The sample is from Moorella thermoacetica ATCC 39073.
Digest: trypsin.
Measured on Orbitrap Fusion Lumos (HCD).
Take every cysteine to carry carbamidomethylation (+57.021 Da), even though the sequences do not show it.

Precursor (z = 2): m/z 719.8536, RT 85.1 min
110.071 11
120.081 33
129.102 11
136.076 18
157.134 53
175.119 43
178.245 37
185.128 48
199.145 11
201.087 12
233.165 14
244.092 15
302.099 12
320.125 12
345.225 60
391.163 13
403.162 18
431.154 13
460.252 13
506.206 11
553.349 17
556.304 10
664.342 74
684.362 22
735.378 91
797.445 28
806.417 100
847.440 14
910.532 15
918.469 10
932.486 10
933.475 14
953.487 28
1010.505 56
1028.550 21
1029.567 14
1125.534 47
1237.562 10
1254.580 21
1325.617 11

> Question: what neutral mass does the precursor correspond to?
From (m/z − 1.00728) × 2 we get 1437.693 Da.

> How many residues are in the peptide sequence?
14 residues.

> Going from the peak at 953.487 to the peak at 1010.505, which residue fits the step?
That is a gap of 57.018, so it matches glycine (G) (residue mass 57.021).

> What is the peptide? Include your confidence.
LAEN[Deamidated]GFAAGFDLGR (prob. 0.99)

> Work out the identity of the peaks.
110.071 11 ?
120.081 33 immonium F
129.102 11 ?
136.076 18 ?
157.134 53 a2
175.119 43 y1
178.245 37 ?
185.128 48 b2
199.145 11 ?
201.087 12 int(AE)
233.165 14 ?
244.092 15 ?
302.099 12 int(EN[Deamidated]G)
320.125 12 int(N[Deamidated]GF)
345.225 60 y3
391.163 13 int(N[Deamidated]GFA)
403.162 18 ?
431.154 13 ?
460.252 13 y4
506.206 11 ?
553.349 17 ?
556.304 10 ?
664.342 74 y6
684.362 22 ?
735.378 91 y7
797.445 28 ?
806.417 100 y8
847.440 14 ?
910.532 15 ?
918.469 10 ?
932.486 10 ?
933.475 14 ?
953.487 28 y9
1010.505 56 y10
1028.550 21 ?
1029.567 14 ?
1125.534 47 y11
1237.562 10 ?
1254.580 21 y12
1325.617 11 y13

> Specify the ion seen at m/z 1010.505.
Ion y10 is the peak at m/z 1010.505: the last 10 residues (GFAAGFDLGR), charge 1+.

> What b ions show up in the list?
b2.

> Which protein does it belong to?
Probable glycine dehydrogenase (decarboxylating) subunit 1 (gcvPA, Q2RH48), residues 397 to 410.